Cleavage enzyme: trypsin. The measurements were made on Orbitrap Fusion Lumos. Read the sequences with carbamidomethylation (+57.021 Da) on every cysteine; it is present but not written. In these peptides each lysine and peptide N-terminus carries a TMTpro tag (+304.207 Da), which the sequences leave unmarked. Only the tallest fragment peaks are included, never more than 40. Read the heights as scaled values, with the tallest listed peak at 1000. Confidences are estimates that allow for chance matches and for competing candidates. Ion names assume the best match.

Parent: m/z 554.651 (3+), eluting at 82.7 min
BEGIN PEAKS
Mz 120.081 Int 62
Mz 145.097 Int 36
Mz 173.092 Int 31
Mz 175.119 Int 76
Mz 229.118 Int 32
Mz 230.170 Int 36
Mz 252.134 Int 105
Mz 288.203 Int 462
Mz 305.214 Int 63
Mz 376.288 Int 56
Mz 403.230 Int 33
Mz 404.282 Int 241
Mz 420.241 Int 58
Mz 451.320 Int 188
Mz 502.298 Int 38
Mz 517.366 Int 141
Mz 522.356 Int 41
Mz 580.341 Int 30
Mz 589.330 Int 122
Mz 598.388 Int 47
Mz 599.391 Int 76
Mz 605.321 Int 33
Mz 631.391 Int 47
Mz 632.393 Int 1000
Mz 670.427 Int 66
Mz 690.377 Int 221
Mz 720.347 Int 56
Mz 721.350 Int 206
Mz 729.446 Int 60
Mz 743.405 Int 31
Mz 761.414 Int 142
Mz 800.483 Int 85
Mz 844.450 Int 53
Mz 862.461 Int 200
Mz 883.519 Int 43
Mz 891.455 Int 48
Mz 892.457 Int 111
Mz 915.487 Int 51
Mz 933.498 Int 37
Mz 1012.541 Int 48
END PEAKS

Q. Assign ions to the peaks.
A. y1 (175.119) | y2 (288.203) | y3 (403.230) | y4 (502.298) | y5 (589.330) | y6 (690.377) | y7 (761.414) | y8 (862.461) | y9 (933.498) | b1 (404.282) | b2 (517.366) | b3 (632.393) | b4 (729.446) | b5 (800.483) | y7-H2O (743.405) | y8-H2O (844.450) | y9-H2O (915.487) | y10-H2O (1012.541) | b6-H2O (883.519) | a1 (376.288) | AT-CO internal (145.097) | AT internal (173.092) | ID internal (229.118) | intact tag (305.214)

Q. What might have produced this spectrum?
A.
1. VIDPATATSVDLR	99%

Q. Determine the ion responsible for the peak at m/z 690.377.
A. m/z 690.377 is y6: the last 6 residues (TSVDLR), charge 1+.

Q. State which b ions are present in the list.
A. b1, b2, b3, b4 and b5.

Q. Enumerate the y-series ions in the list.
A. y1, y2, y3, y4, y5, y6, y7, y8 and y9.